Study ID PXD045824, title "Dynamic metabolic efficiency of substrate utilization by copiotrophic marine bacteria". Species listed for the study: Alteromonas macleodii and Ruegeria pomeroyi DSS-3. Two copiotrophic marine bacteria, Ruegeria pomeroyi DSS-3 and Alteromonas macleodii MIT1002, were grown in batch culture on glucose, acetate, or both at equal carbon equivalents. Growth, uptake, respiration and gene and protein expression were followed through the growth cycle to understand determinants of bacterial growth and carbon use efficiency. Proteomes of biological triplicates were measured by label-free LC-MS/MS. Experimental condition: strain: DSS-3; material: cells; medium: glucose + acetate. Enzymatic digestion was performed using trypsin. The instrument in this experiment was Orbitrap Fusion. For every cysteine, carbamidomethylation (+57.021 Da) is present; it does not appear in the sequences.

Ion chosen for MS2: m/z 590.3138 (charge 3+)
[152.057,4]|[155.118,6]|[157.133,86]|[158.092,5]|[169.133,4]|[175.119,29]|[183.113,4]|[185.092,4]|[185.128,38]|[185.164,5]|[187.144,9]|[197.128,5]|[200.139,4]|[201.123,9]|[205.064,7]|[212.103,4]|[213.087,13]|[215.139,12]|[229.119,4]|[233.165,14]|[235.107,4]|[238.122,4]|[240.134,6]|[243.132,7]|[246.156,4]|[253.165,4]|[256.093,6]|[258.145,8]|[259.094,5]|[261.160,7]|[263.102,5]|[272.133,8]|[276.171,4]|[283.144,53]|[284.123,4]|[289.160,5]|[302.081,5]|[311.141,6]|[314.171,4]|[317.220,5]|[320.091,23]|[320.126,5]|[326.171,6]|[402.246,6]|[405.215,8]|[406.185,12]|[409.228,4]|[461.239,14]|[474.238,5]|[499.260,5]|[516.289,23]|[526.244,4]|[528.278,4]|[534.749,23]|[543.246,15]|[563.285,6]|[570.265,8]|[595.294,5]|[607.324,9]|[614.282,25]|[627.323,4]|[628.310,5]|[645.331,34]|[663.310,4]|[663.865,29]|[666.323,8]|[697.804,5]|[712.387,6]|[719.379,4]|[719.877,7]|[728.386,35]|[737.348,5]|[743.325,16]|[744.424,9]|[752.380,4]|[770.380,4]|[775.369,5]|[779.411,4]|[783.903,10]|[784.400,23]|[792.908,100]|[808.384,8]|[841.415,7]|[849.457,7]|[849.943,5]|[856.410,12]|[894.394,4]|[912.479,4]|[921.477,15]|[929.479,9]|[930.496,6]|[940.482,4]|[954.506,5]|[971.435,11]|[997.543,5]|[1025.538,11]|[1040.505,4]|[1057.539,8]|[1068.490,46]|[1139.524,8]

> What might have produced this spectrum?
ALEELRQGGAVENLNR, probability 0.99

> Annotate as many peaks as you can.
y1 = 175.119 | y2 = 289.160 | y3 = 402.246 | y4 = 516.289 | y5 = 645.331 | y9 = 929.479 | y10 = 1057.539 | y11++ = 607.324 | y12++ = 663.865 | y13++ = 728.386 | y14++ = 792.908 | y15++ = 849.457 | b2 = 185.128 | b3 = 314.171 | b9 = 954.506 | b10 = 1025.538 | b12++ = 627.323 | y1-NH3 = 158.092 | y2-NH3 = 272.133 | y4-NH3 = 499.260 | y5-NH3 = 628.310 | y10-NH3 = 1040.505 | y13-H2O++ = 719.379 | y13-NH3++ = 719.877 | y14-H2O++ = 783.903 | y14-NH3++ = 784.400 | a2 = 157.133 | a10 = 997.543 | internal VE-CO = 201.123 | internal LE-CO = 215.139 | internal VE = 229.119 | internal LE = 243.132 | internal EE = 259.094 | internal EELR = 528.278
Likely co-fragmented peptide: YFDGM[+15.9949]APDLEAHCAR (3+), giving y2 = 246.156 | b2 = 311.141 | y3 = 406.185 | y4 = 543.246 | y5 = 614.282 | y6 = 743.325 | y7 = 856.410 | y8 = 971.435 | y9 = 1068.490 | y10 = 1139.524